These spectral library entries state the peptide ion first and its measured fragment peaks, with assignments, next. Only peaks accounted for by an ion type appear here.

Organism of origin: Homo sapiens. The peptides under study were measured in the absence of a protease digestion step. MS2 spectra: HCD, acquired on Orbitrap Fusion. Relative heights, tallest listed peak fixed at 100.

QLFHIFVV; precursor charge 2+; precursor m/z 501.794
492.787,100 "prec-H2O²⁺"
120.080,94 "immonium F"
86.096,83 "immonium L/I"
118.086,68 "y1"
110.071,53 "immonium H"
769.404,50 "b6-NH3"
786.429,49 "b6"
509.251,48 "b4-NH3"
885.498,42 "b7"
868.471,42 "b7-NH3"
622.336,40 "b5-NH3"
508.267,40 "b4-H2O"
443.253,39 "b7²⁺"
217.154,33 "y2"
398.219,26 "internal LFH"
639.362,23 "b5"
526.277,21 "b4"
285.135,19 "internal FH"
621.351,18 "b5-H2O"
434.248,17 "b7-H2O²⁺"
371.208,17 "b3-H2O"
384.713,14 "b6-H2O²⁺"
768.419,14 "b6-H2O"
393.718,13 "b6²⁺"
257.139,12 "internal FH-CO"
214.155,12 "a2"
224.139,12 "b2-H2O"
311.179,12 "b5-H2O²⁺"
84.044,10 "immonium Q-NH3"
Est. probability: 0.98

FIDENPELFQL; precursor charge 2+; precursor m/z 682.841
120.081,100 "immonium F"
619.274,47 "b5"
958.452,42 "b8"
242.150,35 "y2-H2O"
260.161,31 "y2"
276.135,30 "internal FQ"
746.408,28 "y6"
233.165,27 "a2"
1106.524,27 "b9 13C"
1105.521,23 "b9"
845.368,23 "b7"
243.134,20 "y2-NH3"
227.102,17 "internal PE"
132.102,17 "y1"
340.187,16 "internal PEL"
407.230,15 "y3"
261.161,14 "b2"
359.120,12 "internal DEN"
101.071,10 "immonium Q"
245.077,10 "internal DE"
505.231,9 "b4"
615.315,9 "internal PELFQ"
390.202,9 "y3-NH3"
199.108,8 "internal PE-CO"
Est. probability: 0.99

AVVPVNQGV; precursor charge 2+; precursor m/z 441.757
171.113,100 "b2"
613.330,98 "y6"
143.118,74 "a2"
270.181,41 "b3"
169.134,31 "internal VP-CO"
118.086,24 "y1"
311.172,22 "internal PVN"
197.128,22 "internal VP"
175.108,21 "y2"
712.398,19 "y7"
596.305,19 "y6-NH3"
243.109,18 "internal NQ"
417.209,17 "y4"
439.230,14 "internal PVNQ"
84.044,12 "immonium Q-NH3"
765.424,10 "b8"
466.302,8 "b5"
367.234,8 "b4"
708.403,8 "b7"
285.156,8 "y3-H2O"
400.182,7 "y4-NH3"
496.251,7 "internal PVNQG"
695.372,6 "y7-NH3"
87.055,6 "immonium N"
101.071,5 "immonium Q"
303.167,5 "y3"
410.240,5 "internal VPVN"
300.130,4 "internal NQG"
Est. probability: 0.99

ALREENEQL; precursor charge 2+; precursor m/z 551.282
842.407,100 "b7"
485.737,84 "b8²⁺"
86.097,73 "immonium L/I"
713.363,66 "b6"
542.774,63 "prec-NH3²⁺"
84.045,53 "immonium E-H2O"
814.412,41 "a7"
970.467,35 "b8"
102.055,33 "immonium E"
132.103,31 "y1"
101.071,30 "immonium Q"
243.136,29 "y2-NH3"
599.322,28 "b5"
157.134,24 "a2"
242.152,22 "y2-H2O"
260.163,22 "y2"
421.707,21 "b7²⁺"
542.280,18 "prec-H2O²⁺"
477.223,16 "b8-NH3²⁺"
185.130,15 "b2"
942.466,15 "a8"
571.324,14 "a5"
341.232,14 "b3"
696.336,14 "b6-NH3"
917.435,9 "y7"
Est. probability: 0.99